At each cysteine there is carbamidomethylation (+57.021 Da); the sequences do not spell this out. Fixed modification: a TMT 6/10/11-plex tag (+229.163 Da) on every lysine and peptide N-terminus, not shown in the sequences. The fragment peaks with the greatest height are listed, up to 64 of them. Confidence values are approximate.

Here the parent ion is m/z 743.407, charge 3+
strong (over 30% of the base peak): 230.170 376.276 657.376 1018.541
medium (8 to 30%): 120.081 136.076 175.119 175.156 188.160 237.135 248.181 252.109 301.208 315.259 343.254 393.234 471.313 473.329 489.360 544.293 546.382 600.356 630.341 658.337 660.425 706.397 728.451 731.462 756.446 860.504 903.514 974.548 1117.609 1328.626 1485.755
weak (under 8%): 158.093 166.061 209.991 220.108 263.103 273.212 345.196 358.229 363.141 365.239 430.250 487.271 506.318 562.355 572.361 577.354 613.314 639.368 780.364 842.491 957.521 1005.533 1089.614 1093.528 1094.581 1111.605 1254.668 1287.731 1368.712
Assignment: IQEGVFDVHNEANGIK [secure]
Modifications: only the fixed ones; Chemical formula: C93[13C]8H160N24[15N]2O30; Explained intensity: 69%; Bonds covered: 15 of 15; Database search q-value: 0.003
Fragment annotation: 376.28 is y1 | 489.36 is y2 | 546.38 is y3 | 660.43 is y4 | 731.46 is y5 | 860.50 is y6 | 974.55 is y7 | 1111.61 is y8 | 343.25 is b1 | 471.31 is b2 | 600.36 is b3 | 657.38 is b4 | 756.45 is b5 | 903.51 is b6 | 1018.54 is b7 | 1117.61 is b8 | 1254.67 is b9 | 1368.71 is b10 | 842.49 is y6-H2O | 957.52 is y7-NH3 | 1094.58 is y8-NH3 | 639.37 is b4-H2O | 315.26 is a1 | 572.36 is a3 | 728.45 is a5 | 1089.61 is a8 | 237.14 is int VH | 252.11 is int HN | 263.10 is int FD | 120.08 is Imm-F | 230.17 is intact tag

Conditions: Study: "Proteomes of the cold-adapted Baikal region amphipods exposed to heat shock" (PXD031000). Conditions of this sample: organism: Eulimnogammarus verrucosus; material: whole body; mixed conditions: heat shock (24.6 °C, 24 h), control 6 °C before and after exposition, pooled reference. The peptides come from proteins digested with trypsin. Instrument: Q Exactive. The software merged each recognised isotope cluster into one peak at charge 1.